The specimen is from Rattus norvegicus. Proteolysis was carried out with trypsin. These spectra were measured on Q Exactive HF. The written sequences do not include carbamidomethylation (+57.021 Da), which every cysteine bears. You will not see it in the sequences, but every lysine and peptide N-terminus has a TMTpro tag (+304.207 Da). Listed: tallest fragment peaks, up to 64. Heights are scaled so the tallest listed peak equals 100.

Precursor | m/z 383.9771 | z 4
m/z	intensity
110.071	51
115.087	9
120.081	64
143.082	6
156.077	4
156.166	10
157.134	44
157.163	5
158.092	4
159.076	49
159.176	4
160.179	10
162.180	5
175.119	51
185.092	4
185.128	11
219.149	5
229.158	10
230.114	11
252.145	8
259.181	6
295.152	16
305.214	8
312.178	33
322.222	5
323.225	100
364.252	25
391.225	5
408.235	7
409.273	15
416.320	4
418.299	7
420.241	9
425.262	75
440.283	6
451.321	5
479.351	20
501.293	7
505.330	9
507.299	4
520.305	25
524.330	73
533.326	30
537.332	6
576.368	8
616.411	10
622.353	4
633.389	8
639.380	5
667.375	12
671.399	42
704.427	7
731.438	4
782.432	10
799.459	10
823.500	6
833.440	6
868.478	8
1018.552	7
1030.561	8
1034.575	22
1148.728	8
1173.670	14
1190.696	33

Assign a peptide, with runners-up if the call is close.
SAALSQFVIHR, 99%

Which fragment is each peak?
mz,ion
175.119,y1
312.178,y2
425.262,y3
524.330,y4
671.399,y5
799.459,y6
158.092,y1-NH3
295.152,y2-NH3
408.235,y3-NH3
507.299,y4-NH3
782.432,y6-NH3
868.478,y7-H2O
364.252,a1
115.087,int AA-CO
143.082,int AA
157.134,int AL-CO
185.128,int AL
110.071,Imm-H
120.081,Imm-F
305.214,cleaved tag

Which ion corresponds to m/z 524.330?
m/z: 524.330 | Ion: y4 | Description: the last 4 residues (VIHR), charge 1+

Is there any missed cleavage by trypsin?
No, none.